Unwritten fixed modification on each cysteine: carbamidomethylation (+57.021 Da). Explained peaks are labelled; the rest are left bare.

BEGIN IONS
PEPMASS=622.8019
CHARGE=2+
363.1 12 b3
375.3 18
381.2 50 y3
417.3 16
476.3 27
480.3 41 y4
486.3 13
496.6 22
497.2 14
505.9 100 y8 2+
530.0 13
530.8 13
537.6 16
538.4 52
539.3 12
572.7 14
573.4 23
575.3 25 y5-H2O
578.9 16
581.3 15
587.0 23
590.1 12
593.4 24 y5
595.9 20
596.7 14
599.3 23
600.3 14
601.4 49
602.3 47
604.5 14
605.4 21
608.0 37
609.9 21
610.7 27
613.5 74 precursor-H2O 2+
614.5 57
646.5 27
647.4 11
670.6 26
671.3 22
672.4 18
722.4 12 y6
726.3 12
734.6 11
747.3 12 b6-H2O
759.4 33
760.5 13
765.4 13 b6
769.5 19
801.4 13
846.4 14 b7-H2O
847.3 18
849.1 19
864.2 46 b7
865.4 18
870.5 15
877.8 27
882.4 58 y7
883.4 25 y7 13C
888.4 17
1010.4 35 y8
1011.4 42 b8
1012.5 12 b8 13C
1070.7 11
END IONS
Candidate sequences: {"SFQCELVFSK": "99%"}
Elemental formula: C56H85N13O17S | Mass error: -1.2 ppm | Matched intensity: 38% | Observed mass: 1243.589 Da

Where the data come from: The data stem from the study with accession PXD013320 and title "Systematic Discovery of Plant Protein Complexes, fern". This one is from Ceratopteris richardii. Recorded for this sample: run type: fraction series; material: frond extract; extract: native extract, size exclusion chromatography. The protease used was trypsin. The instrument used was Orbitrap Fusion. MS2 resolution: low (0.5 m/z tolerance).